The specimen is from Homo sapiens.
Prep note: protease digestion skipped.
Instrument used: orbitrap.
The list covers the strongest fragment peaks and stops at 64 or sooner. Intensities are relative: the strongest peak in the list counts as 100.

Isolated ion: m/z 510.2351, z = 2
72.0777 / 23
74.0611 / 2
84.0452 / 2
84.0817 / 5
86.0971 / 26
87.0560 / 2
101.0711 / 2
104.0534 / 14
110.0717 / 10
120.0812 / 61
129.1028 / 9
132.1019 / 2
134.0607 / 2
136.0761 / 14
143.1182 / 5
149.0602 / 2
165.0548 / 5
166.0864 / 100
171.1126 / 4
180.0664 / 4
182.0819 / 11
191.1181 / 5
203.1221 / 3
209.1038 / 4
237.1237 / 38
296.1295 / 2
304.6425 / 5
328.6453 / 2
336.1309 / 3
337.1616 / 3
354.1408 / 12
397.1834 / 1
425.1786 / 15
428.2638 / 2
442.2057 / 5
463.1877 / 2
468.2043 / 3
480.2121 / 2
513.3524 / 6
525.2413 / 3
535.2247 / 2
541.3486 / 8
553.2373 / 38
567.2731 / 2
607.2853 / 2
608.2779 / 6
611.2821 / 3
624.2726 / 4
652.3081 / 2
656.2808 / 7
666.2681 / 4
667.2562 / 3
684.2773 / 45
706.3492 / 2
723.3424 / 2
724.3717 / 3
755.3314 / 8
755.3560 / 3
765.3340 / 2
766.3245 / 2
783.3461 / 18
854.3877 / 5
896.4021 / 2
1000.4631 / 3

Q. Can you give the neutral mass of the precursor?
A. Neutral mass = 2 × (m/z − 1.00728) = 1018.456 Da.

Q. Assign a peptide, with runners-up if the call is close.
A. SEHAQMVAF
Conf.: 0.99
Alternative assignments: none in contention

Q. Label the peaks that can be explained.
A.
166.0864,y1
237.1237,y2
354.1408,b3
425.1786,b4
553.2373,b5
684.2773,b6
783.3461,b7
854.3877,b8
336.1309,b3-18
535.2247,b5-18
666.2681,b6-18
667.2562,b6-17
765.3340,b7-18
766.3245,b7-17
397.1834,a4
525.2413,a5
656.2808,a6
755.3560,a7
143.1182,internal-VA-28
171.1126,internal-VA
209.1038,internal-HA
337.1616,internal-HAQ
468.2043,internal-HAQM
84.0452,immonium E-18
101.0711,immonium Q
104.0534,immonium M
110.0717,immonium H
120.0812,immonium F

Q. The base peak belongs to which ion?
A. m/z 166.0864 represents y1, namely the last residue (F), charge 1+.

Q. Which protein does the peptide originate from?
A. 3'-5' exoribonuclease HELZ2 (HELZ2, Q9BYK8), residues 309 to 317.

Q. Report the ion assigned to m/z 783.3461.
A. m/z 783.3461: b7, the first 7 residues (SEHAQMV), charge 1+.

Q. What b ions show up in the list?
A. b3, b4, b5, b6, b7 and b8.